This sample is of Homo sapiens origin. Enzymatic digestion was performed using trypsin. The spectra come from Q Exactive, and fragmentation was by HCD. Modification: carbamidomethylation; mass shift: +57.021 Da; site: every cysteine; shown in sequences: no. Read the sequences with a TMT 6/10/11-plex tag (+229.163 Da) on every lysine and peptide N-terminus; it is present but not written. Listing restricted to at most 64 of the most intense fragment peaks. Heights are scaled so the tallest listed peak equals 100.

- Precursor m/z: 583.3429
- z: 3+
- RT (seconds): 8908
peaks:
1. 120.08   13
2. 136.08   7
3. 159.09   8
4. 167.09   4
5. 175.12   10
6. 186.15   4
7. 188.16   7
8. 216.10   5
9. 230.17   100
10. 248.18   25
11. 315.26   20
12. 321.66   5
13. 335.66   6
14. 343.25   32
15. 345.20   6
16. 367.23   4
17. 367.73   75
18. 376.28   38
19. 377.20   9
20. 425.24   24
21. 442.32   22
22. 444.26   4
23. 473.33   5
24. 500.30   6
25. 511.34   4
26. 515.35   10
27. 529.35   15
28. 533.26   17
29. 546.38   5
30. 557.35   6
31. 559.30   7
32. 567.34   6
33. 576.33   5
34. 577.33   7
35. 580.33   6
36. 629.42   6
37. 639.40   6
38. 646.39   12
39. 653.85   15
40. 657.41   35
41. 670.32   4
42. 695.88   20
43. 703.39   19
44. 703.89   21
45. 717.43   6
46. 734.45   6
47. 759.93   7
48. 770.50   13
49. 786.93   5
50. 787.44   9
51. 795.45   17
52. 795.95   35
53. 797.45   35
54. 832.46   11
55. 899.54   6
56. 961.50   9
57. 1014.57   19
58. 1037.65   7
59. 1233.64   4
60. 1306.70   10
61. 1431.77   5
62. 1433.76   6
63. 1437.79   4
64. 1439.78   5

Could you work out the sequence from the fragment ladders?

Precursor record: m/z 583.3429 | charge 3+ | neutral mass 1747.007 Da.

y-ion ladder, read starting at the C-terminus, from H2O plus a proton (19.018):
y1 376.28: +357.26 = K(+229.16)
y? 734.45: +358.17 = a gap, not read here
y? 1306.70: +572.25 = a gap, not read here
From the final y ion to the full peptide (MH+): 441.31 = a mass that would fit L/I + V, after taking off the terminal +229.16

b series (read from the N-terminus; start 1.007, a proton):
b1 343.25: +342.24 = L/I with the terminal +229.16
b2 442.32: +99.07 = V
b3 529.35: +87.03 = S
b4 657.41: +128.06 = Q
b5 770.50: +113.09 = L/I
b6 899.54: +129.04 = E
b7 1014.57: +115.03 = D

Result: LVSQLED<gap 358.17>K, incomplete where a mass is shown. Any L could be I.

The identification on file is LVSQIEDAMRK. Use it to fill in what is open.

358.17: AMR, 358.179 by calculation
The peptide's calculated mass is 1747.007 Da.

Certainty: near certain, 99%
Peak assignments: internal SQ (216.10), tag ion (230.17), a1+ (315.26), b1+ (343.25), y4++ (367.73), y1+ (376.28), y5++ (425.24), b2+ (442.32), b3-H2O+ (511.34), y2-NH3+ (515.35), b3+ (529.35), p-H2O+++ (577.33), a4+ (629.42), b4-H2O+ (639.40), y3-NH3+ (646.39), y9++ (653.85), b4+ (657.41), y10++ (703.39), y10++ isotope (703.89), y4-NH3+ (717.43), y4+ (734.45), b5+ (770.50), y5-NH3+ (832.46), b6+ (899.54), y6-NH3+ (961.50), b7+ (1014.57), y9+ (1306.70)